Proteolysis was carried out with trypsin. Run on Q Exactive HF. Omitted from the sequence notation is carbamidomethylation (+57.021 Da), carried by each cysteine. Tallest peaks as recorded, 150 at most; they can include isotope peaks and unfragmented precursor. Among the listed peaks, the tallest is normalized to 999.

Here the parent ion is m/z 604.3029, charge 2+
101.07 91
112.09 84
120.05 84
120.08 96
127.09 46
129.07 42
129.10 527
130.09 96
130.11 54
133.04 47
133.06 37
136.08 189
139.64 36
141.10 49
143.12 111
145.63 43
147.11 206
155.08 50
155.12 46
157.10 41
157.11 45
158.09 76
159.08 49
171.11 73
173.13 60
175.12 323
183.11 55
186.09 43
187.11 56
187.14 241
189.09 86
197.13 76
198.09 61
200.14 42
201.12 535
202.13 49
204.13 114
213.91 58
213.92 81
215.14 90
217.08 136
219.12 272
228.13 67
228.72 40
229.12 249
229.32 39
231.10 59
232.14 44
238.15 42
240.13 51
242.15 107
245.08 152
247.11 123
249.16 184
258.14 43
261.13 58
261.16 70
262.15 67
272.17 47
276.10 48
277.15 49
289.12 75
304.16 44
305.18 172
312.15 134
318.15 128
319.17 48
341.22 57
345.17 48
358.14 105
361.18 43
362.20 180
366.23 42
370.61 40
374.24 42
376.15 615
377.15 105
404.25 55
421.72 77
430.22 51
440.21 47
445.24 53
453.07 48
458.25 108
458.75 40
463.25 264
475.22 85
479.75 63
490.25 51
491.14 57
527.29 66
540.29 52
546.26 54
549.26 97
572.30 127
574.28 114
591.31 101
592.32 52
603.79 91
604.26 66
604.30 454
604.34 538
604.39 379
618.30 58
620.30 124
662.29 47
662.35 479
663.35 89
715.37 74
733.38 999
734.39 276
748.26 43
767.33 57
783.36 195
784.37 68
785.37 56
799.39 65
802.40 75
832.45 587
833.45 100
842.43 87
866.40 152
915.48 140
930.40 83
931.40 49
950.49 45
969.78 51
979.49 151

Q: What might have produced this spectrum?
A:
1. DLM(ox)VAAQTGTGK (very strong)

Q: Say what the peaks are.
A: 101.07 is immonium Q; 129.10 is y1-18; 130.09 is y1-17; 130.11 is y1-18 isotope; 143.12 is internal VA-28; 147.11 is y1; 159.08 is internal TG; 171.11 is internal VA; 187.11 is y2-17; 201.12 is a2; 202.13 is a2 isotope; 204.13 is y2; 219.12 is internal M(ox)V-28; 229.12 is b2; 242.15 is internal VAA; 247.11 is internal M(ox)V; 261.13 is internal LM(ox); 305.18 is y3; 312.15 is b3-64; 318.15 is internal M(ox)VA; 358.14 is b3-18; 362.20 is y4; 376.15 is b3; 377.15 is b3 isotope; 445.24 is y5-18; 458.25 is y10-64^2; 458.75 is y10-64^2 isotope; 463.25 is y5; 475.22 is b4; 490.25 is y10^2; 546.26 is b5; 572.30 is precursor-64^2; 574.28 is y6-17; 591.31 is y6; 604.30 is precursor^2; 662.35 is y7; 663.35 is y7 isotope; 715.37 is y8-18; 733.38 is y8; 734.39 is y8 isotope; 832.45 is y9; 833.45 is y9 isotope; 915.48 is y10-64; 979.49 is y10

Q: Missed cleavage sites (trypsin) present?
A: No.

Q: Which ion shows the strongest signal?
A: The ion y8 accounts for m/z 733.38: the last 8 residues (AAQTGTGK), charge 1+.

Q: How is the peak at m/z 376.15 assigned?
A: m/z 376.15 represents b3, namely the first 3 residues (DLM), charge 1+.